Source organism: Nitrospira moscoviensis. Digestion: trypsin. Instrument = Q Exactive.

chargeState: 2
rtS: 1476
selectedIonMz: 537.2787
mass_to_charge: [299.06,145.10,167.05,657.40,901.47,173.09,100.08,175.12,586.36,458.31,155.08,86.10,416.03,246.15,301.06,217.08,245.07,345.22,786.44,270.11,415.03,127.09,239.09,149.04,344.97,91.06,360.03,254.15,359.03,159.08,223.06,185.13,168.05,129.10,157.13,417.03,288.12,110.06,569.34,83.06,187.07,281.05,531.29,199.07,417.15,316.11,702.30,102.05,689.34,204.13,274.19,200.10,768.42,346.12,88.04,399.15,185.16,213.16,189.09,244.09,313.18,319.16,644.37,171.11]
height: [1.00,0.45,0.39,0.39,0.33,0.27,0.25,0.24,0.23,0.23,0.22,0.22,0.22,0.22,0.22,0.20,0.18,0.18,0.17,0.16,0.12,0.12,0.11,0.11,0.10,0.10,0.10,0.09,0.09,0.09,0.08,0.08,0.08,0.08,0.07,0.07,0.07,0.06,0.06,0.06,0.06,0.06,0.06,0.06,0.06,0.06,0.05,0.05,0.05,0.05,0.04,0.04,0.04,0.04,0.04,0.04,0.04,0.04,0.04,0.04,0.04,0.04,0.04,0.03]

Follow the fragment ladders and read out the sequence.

Since the precursor at m/z 537.2787 has charge 2+, its neutral mass is 1072.543 Da.

y series from the C-terminal end, starting value H2O + H+ (19.018):
y1 175.12: +156.10 = R
y2 246.15: +71.03 = A
y3 345.22: +99.07 = V
y4 458.31: +113.09 = L/I
y5 586.36: +128.05 = Q
y6 657.40: +71.04 = A
y7 786.44: +129.04 = E
y8 901.47: +115.03 = D
MH+ - last y ion: 172.08 = a mass that would fit A + T

Reading the b ions from the N-terminus, with a proton (1.007) as the start:
b2 173.09: +172.08 = a mass that would fit A + T
b3 288.12: +115.03 = D
b4 417.15: +129.03 = E

Together the steps give {172.08}DEAQLVAR, with each open stretch written as its mass. L stands for leucine or isoleucine, which have the same mass.

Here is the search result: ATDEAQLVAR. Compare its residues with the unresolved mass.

AT weighs 172.085, for the gap of 172.08.
Calculated mass 1072.551 Da; observed 1072.543 Da.

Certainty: 99%
Fragment matches:
L/I immonium: 86.10
D immonium: 88.04
E immonium: 102.05
a2: 145.10
b2-H2O: 155.08
VA internal: 171.11
b2: 173.09
y1: 175.12
LV-CO internal: 185.16
TD-CO internal: 189.09
TD-H2O internal: 199.07
AQ internal: 200.10
LV internal: 213.16
TD internal: 217.08
DE internal: 245.07
y2: 246.15
b3-H2O: 270.11
b3: 288.12
AQL internal: 313.18
DEA internal: 316.11
y3: 345.22
TDE internal: 346.12
b4-H2O: 399.15
b4: 417.15
y4: 458.31
y5-NH3: 569.34
y5: 586.36
y6: 657.40
y7: 786.44
y8: 901.47